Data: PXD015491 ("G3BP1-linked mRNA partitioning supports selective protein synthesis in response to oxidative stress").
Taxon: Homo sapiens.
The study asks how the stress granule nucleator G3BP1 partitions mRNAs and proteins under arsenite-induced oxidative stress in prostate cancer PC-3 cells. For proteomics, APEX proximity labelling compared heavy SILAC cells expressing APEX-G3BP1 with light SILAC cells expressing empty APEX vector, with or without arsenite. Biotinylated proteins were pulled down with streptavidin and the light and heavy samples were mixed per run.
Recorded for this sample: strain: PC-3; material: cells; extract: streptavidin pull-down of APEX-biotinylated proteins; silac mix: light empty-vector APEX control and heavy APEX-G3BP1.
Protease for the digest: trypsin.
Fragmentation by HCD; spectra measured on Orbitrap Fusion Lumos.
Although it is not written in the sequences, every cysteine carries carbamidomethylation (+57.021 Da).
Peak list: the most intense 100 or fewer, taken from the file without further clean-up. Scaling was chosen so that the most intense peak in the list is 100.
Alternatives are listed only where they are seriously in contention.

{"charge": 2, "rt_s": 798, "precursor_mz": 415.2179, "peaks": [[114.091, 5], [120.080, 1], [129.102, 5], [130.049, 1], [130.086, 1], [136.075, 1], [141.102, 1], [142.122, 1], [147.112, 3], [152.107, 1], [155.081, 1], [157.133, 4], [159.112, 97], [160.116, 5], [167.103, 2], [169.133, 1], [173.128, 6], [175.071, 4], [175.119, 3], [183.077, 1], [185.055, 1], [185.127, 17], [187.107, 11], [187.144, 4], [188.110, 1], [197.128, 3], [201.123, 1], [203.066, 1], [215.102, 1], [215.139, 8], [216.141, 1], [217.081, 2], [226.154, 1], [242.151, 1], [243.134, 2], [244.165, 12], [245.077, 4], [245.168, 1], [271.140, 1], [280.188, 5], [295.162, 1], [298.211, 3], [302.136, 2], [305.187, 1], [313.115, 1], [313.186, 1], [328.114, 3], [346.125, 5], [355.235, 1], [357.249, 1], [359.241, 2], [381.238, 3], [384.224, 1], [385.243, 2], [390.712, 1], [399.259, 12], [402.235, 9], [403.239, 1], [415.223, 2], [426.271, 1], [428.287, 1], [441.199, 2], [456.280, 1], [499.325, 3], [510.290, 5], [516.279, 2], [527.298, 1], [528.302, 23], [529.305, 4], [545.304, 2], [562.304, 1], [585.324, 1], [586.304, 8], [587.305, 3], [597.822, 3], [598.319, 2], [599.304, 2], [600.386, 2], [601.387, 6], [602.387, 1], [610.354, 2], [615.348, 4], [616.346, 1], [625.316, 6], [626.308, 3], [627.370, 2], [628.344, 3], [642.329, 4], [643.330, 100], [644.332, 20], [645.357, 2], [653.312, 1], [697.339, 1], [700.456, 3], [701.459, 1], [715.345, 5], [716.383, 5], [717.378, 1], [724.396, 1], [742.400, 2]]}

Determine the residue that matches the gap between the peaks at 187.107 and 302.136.
Between the peaks lies a gap of 115.029, matching aspartate (D), for which the residue mass is 115.027.

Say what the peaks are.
{"159.112": "a2", "160.116": "a2 M+1", "185.127": "y1", "187.107": "b2", "187.144": "int TL-CO", "188.110": "b2 M+1", "197.128": "int TL-H2O", "215.102": "int VD", "215.139": "int TL", "216.141": "int TL M+1", "217.081": "int DE-CO", "245.077": "int DE", "298.211": "y2", "302.136": "b3", "328.114": "int DET-H2O", "346.125": "int DET", "399.259": "y3", "510.290": "y4-H2O", "528.302": "y4", "529.305": "y4 M+1", "625.316": "y5-H2O", "626.308": "y5-NH3", "643.330": "y5", "644.332": "y5 M+1", "742.400": "y6"}

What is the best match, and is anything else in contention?
SVDETLR(+10.01)
Certainty: 0.99

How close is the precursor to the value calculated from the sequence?
Calculated m/z 415.2181 implies an error of -0.5 ppm.

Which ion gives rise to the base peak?
The peak at m/z 643.330 is the ion y5, which here means the last 5 residues (DETLR), charge 1+.

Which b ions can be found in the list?
b2 and b3.

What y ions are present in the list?
y1, y2, y3, y4, y5 and y6.